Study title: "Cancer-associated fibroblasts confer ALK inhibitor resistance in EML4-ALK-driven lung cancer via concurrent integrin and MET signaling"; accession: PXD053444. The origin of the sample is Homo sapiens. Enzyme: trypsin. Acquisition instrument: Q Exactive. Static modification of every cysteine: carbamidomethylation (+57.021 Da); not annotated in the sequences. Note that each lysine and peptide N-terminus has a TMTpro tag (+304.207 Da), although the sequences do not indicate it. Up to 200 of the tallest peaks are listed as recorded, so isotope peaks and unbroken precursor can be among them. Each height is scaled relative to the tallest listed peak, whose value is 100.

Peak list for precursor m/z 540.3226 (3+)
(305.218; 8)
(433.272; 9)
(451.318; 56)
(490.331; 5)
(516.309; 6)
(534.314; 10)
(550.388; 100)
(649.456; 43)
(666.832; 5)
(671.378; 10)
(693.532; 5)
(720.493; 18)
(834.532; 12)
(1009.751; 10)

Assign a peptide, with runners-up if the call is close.
QTHNNAVVK, probability 0.99

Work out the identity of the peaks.
451.318 -> y1; 550.388 -> y2; 649.456 -> y3; 720.493 -> y4; 834.532 -> y5; 433.272 -> b1; 534.314 -> b2; 671.378 -> b3; 516.309 -> b2-H2O

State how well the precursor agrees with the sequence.
Error in ppm: +0.7 (calculated m/z 540.3222).

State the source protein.
Hexokinase-1 (HK1, P19367), residues 502 to 510.